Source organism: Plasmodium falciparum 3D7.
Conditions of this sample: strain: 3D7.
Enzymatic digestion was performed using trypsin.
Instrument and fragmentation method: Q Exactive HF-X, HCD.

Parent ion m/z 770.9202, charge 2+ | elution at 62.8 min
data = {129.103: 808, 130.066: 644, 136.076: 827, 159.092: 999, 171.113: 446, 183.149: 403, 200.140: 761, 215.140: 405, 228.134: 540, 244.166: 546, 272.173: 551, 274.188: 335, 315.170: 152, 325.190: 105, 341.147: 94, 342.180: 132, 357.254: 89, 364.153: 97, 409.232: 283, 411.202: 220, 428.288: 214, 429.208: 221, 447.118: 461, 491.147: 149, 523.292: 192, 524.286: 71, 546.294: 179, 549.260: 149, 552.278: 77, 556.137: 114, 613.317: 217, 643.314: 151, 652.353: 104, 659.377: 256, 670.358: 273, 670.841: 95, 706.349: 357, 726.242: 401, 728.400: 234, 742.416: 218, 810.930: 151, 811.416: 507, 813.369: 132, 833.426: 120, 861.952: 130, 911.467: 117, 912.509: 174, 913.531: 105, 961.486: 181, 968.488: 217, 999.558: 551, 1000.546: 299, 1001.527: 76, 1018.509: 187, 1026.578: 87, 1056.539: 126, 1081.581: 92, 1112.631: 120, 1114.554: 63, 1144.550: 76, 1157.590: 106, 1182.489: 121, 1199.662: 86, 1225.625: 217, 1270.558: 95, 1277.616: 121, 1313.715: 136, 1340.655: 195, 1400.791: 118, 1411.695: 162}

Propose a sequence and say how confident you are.
#1 NINSISGIGNVDIPK: 99%

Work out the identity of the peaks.
129.103 y1-H2O, 200.140 a2, 228.134 b2, 244.166 y2, 342.180 b3, 357.254 y3, 411.202 b4-H2O, 429.208 b4, 524.286 b5-H2O, 742.416 y7, 912.509 y9, 999.558 y10, 1112.631 y11, 1199.662 y12, 1313.715 y13

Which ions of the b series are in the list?
b2, b3 and b4.